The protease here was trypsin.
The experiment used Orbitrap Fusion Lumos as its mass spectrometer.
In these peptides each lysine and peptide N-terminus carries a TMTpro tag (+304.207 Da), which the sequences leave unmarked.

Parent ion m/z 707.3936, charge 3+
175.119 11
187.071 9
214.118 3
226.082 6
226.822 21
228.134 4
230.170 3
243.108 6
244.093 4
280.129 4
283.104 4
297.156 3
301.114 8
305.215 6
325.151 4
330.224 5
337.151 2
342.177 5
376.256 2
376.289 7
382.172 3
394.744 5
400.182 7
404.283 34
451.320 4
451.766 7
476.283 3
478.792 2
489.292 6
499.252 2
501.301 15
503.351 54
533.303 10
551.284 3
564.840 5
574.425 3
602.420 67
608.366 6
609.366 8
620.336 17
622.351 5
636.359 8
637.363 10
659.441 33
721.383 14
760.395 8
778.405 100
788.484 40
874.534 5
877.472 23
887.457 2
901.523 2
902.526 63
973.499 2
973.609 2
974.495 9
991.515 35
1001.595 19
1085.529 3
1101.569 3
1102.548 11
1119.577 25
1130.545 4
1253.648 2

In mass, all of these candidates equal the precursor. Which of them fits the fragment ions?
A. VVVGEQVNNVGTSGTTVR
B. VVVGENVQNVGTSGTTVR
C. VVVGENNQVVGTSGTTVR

The answer is VVVGENVQNVGTSGTTVR, option B. b and y ion matches: 13 for A, 16 for B and 13 for C.

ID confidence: 99%
Identified fragments:
| m/z | ion |
|---|---|
| 175.119 | y1 |
| 476.283 | y4 |
| 533.303 | y5 |
| 620.336 | y6 |
| 721.383 | y7 |
| 778.405 | y8 |
| 877.472 | y9 |
| 991.515 | y10 |
| 1119.577 | y11 |
| 404.283 | b1 |
| 503.351 | b2 |
| 602.420 | b3 |
| 659.441 | b4 |
| 788.484 | b5 |
| 902.526 | b6 |
| 1001.595 | b7 |
| 760.395 | y8-H2O |
| 973.499 | y10-H2O |
| 974.495 | y10-NH3 |
| 1101.569 | y11-H2O |
| 1102.548 | y11-NH3 |
| 551.284 | y11-H2O 2+ |
| 376.289 | a1 |
| 574.425 | a3 |
| 874.534 | a6 |
| 187.071 | internal-GE |
| 214.118 | internal-NV |
| 226.082 | internal-EN-H2O |
| 228.134 | internal-VQ |
| 243.108 | internal-QN |
| 244.093 | internal-EN |
| 283.104 | internal-GEN-H2O |
| 301.114 | internal-GEN |
| 342.177 | internal-NVQ |
| 400.182 | internal-VGEN |
| 305.215 | tag ion |